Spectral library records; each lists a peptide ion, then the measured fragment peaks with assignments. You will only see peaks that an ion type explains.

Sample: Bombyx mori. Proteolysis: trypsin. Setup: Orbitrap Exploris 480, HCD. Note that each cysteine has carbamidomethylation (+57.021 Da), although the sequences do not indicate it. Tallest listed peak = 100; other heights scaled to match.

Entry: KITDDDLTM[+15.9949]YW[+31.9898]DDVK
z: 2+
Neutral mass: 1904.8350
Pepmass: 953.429
m/z 214.1927 intensidad 19 "a2";
m/z 224.1772 intensidad 18 "b2-H2O";
m/z 242.1878 intensidad 38 "b2";
m/z 246.1828 intensidad 100 "y2";
m/z 343.2379 intensidad 16 "b3";
m/z 361.2093 intensidad 24 "y3";
m/z 447.1358 intensidad 20 "int TDDD";
m/z 458.2656 intensidad 26 "b4";
m/z 476.2364 intensidad 18 "y4";
m/z 573.2933 intensidad 27 "b5";
m/z 612.1940 intensidad 16 "int YW[+31.9898]DD";
m/z 677.2832 intensidad 19 "y5-NH3";
m/z 688.3200 intensidad 30 "b6";
m/z 694.3068 intensidad 27 "y5";
m/z 801.4045 intensidad 23 "b7";
m/z 857.3745 intensidad 39 "y6";
m/z 902.4552 intensidad 18 "b8";
m/z 921.4344 intensidad 37 "precursor-CH4SO++";
m/z 921.9327 intensidad 46 "precursor-CH4SO++ iso1";
m/z 940.4099 intensidad 28 "y7-CH4SO";
m/z 1004.4098 intensidad 21 "y7";
m/z 1041.4614 intensidad 35 "y8-CH4SO";
m/z 1105.4585 intensidad 33 "y8";
m/z 1154.5443 intensidad 22 "y9-CH4SO";
m/z 1218.5482 intensidad 19 "y9";
m/z 1269.5724 intensidad 17 "y10-CH4SO";
m/z 1384.6017 intensidad 20 "y11-CH4SO";
m/z 1448.6023 intensidad 14 "y11";
m/z 1499.6323 intensidad 16 "y12-CH4SO";
m/z 1563.6281 intensidad 13 "y12";
m/z 1596.6870 intensidad 15 "b13-CH4SO";
m/z 1600.6780 intensidad 58 "y13-CH4SO";
m/z 1660.6750 intensidad 18 "b13";
m/z 1664.6857 intensidad 38 "y13"
Est. probability: 0.90